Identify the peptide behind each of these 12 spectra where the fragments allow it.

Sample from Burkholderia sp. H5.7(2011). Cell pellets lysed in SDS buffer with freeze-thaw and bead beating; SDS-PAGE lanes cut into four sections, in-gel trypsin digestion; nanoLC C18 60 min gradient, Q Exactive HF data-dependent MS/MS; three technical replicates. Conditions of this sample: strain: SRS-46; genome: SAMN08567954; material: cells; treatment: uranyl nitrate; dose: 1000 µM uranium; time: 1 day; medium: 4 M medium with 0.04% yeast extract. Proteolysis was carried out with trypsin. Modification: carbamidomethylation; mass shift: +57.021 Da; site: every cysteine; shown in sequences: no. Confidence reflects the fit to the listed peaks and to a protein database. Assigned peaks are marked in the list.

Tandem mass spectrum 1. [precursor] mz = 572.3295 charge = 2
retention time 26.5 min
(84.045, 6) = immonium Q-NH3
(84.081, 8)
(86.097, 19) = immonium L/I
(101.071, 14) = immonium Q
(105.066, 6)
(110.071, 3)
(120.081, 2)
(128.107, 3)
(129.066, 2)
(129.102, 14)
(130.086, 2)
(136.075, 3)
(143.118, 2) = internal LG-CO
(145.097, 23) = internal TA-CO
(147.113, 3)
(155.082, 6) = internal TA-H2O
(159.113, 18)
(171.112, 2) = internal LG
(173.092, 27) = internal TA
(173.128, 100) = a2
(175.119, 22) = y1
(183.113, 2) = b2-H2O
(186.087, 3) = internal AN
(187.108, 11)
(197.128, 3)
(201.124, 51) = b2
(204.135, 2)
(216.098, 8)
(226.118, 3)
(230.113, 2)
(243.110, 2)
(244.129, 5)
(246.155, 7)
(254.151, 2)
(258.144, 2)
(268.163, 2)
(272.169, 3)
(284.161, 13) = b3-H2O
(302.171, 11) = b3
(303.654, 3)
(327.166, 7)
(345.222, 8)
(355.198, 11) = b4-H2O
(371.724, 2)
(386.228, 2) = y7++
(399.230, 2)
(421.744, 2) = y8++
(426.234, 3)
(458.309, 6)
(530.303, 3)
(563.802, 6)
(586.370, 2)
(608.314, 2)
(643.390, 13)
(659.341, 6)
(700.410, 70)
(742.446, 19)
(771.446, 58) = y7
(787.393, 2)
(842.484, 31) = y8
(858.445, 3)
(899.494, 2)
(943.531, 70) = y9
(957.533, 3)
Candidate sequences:
  LSTALANLGQR | less likely
  LSTAALNLGQR | less likely
Two adjacent residues could be the other way round.

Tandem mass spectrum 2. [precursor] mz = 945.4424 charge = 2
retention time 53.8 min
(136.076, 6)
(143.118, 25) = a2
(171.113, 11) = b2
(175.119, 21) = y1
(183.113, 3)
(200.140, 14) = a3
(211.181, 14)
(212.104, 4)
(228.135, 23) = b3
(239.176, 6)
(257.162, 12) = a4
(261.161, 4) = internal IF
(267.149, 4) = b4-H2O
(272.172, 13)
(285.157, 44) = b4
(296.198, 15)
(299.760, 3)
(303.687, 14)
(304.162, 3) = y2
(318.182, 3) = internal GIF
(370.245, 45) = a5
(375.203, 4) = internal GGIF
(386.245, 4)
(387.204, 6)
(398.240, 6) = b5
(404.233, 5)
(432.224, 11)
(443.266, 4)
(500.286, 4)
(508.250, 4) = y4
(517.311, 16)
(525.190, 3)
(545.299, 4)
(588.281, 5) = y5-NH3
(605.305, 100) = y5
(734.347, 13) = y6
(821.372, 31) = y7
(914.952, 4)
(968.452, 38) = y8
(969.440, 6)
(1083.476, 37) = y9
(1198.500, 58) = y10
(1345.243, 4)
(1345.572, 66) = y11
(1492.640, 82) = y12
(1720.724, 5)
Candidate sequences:
  GIGGIFFDDFSEPGFER | almost certain
Error: +3.7 ppm
Share of listed intensity explained: 81%

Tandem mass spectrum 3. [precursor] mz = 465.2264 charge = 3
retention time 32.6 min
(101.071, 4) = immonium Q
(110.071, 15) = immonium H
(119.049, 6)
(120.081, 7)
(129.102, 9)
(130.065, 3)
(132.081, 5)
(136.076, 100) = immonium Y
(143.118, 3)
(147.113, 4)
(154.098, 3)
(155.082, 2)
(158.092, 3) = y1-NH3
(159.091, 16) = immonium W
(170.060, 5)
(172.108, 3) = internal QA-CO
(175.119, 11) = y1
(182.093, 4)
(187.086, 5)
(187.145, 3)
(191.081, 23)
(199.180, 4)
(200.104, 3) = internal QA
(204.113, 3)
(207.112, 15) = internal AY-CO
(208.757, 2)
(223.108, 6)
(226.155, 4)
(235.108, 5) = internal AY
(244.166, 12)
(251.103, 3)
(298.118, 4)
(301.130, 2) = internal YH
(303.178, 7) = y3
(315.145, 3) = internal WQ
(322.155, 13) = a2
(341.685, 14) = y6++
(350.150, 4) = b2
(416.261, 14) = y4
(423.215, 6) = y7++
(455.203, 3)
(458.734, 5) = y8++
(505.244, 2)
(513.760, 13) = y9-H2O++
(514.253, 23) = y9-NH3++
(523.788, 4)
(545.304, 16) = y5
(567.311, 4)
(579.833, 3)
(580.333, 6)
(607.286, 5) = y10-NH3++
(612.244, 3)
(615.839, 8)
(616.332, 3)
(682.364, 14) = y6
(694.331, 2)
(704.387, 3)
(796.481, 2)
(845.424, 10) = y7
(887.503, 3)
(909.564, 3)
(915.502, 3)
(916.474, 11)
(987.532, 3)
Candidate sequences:
  YWQAYHEIGAR | almost certain
Error: -0.1 ppm
Share of listed intensity explained: 63%

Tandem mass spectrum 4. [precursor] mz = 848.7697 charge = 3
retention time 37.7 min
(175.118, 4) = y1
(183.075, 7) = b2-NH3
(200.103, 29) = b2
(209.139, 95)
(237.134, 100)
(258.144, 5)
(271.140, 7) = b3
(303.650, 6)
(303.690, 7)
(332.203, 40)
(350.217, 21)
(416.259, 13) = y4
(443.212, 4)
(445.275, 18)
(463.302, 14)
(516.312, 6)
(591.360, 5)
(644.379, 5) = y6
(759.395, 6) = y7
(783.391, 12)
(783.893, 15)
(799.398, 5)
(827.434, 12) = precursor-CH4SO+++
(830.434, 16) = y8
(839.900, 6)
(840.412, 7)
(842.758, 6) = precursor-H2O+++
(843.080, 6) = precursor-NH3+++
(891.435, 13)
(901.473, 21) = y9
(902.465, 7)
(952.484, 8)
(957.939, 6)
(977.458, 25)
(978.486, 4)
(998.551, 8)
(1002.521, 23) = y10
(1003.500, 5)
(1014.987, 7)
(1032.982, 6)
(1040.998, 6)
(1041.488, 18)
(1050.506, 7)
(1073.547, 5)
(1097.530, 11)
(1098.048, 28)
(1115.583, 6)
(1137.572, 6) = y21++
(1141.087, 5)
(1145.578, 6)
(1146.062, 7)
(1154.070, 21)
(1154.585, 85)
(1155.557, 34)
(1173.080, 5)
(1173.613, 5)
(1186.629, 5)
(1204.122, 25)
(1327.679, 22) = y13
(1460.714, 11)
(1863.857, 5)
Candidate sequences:
  AQAEEIAKTKM[+15.9949]PDLTAADLDAAVR | highly likely
Error: -1.1 ppm
Share of listed intensity explained: 20%
Likely also present: HVLIQGNTDERGTSEYNLALGQK, 3+, precursor 848.43. Ions: b2 237.134, b3 350.217, y4 445.275, b4 463.302, y5 516.312, b5 591.360

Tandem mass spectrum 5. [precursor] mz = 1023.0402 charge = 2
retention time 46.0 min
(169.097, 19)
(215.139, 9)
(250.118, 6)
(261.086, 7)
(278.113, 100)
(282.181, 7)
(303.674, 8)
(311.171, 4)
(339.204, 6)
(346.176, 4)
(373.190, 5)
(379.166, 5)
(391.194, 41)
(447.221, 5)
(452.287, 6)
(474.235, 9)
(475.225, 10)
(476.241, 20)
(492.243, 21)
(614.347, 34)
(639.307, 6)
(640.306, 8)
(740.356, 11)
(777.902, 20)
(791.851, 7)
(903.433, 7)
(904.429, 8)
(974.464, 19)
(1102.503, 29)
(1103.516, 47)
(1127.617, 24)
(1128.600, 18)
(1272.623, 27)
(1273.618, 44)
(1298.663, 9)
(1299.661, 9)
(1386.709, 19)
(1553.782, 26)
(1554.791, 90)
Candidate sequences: unassigned

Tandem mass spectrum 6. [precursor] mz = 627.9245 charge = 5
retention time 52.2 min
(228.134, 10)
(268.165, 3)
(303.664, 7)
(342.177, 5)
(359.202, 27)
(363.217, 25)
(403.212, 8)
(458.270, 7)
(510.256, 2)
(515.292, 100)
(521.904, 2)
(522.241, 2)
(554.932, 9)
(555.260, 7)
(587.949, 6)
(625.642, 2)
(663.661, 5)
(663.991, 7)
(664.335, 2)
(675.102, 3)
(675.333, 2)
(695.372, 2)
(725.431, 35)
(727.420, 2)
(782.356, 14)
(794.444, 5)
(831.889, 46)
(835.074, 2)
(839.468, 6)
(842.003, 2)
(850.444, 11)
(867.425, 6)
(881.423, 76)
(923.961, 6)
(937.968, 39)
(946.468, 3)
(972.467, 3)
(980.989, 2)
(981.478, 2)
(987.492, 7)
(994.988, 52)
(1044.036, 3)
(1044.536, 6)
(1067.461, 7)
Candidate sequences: unassigned

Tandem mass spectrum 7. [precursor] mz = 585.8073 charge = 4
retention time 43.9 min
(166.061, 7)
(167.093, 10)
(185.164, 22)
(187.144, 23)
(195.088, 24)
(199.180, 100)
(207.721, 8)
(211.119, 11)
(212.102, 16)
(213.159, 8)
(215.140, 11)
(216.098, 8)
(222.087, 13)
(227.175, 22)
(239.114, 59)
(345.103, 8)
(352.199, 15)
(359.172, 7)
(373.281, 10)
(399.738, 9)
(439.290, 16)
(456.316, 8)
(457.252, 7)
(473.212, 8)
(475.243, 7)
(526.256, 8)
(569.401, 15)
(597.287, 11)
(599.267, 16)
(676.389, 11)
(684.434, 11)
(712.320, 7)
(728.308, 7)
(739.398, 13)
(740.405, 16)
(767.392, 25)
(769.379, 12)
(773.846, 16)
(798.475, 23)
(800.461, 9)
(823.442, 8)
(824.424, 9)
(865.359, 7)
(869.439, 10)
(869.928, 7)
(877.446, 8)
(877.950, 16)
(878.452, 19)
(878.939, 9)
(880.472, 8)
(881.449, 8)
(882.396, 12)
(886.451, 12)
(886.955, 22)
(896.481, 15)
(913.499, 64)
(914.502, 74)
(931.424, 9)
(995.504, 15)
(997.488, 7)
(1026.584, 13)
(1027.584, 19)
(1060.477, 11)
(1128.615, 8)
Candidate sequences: not identified

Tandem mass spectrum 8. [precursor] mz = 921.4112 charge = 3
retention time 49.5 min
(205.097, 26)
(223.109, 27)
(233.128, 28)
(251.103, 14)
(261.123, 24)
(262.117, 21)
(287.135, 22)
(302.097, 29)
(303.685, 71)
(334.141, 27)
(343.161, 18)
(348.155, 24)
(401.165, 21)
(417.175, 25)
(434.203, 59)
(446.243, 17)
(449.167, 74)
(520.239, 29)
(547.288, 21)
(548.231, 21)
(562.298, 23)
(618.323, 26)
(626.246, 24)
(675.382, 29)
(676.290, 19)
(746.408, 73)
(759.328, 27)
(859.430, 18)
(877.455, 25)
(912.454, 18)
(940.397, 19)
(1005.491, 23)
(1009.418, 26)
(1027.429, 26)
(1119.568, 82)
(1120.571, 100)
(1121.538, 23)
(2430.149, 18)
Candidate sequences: unknown

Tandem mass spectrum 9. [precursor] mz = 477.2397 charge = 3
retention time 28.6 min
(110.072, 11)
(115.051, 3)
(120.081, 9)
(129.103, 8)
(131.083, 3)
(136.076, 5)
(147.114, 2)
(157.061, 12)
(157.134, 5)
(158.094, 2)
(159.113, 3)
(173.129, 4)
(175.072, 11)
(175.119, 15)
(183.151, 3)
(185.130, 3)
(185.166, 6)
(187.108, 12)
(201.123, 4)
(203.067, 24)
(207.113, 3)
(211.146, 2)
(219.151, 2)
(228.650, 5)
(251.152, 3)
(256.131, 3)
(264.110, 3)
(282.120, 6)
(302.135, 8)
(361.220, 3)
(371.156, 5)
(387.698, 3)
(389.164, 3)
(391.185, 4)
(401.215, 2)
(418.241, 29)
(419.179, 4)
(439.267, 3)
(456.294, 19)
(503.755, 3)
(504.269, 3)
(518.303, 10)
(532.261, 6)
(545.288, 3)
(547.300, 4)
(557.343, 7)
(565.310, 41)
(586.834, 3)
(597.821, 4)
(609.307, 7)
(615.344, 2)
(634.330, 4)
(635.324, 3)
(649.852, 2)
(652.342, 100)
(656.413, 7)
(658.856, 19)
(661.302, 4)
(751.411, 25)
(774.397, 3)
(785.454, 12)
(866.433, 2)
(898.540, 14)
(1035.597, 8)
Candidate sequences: not identified
Part of the spectrum fits: ISGHHLEVTPAIR, 3+, precursor 477.27. Ions: y1 175.119, b2 201.123, y4 456.294, b5 532.261, y5 557.343, y6 656.413, y7 785.454, y8 898.540, y9 1035.597

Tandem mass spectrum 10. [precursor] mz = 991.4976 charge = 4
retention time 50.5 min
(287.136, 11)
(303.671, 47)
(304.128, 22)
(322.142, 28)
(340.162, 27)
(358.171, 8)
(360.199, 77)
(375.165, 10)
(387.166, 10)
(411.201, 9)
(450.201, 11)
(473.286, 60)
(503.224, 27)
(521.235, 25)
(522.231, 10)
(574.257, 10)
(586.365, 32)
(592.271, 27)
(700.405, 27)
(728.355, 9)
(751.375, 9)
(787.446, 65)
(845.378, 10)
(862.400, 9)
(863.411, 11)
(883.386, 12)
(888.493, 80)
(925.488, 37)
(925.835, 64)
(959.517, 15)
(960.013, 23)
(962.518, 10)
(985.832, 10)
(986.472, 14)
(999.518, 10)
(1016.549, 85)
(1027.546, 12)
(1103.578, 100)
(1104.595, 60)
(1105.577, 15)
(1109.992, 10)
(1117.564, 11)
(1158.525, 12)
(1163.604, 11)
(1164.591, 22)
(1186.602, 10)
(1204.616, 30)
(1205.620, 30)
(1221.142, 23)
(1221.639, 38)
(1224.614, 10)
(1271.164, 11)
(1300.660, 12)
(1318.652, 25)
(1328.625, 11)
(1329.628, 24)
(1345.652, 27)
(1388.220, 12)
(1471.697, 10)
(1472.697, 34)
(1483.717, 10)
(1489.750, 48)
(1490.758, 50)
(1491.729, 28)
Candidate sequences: unassigned

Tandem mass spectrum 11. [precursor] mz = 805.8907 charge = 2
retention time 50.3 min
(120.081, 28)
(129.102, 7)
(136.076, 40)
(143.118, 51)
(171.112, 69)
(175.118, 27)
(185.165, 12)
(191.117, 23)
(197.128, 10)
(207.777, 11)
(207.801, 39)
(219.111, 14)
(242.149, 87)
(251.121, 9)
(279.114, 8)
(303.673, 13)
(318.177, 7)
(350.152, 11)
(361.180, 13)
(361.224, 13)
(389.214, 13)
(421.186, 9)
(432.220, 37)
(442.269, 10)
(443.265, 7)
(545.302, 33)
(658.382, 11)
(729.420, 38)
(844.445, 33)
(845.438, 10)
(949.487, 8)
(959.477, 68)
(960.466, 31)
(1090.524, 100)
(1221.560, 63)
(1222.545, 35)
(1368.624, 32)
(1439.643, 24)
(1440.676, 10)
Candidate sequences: no confident match
Part of the spectrum fits: AVAFMMDDALLAGER, 2+, precursor 805.39. Ions: b2 171.112, y1 175.118, b3 242.149, y4 432.220, y5 545.302, y7 729.420, y9 959.477, y10 1090.524, y11 1221.560, y12 1368.624

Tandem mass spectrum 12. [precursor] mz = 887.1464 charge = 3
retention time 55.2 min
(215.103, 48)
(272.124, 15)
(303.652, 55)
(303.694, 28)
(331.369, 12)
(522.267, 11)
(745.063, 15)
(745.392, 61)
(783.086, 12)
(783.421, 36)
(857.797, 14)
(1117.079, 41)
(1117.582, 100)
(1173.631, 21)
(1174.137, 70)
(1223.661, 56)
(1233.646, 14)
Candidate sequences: none found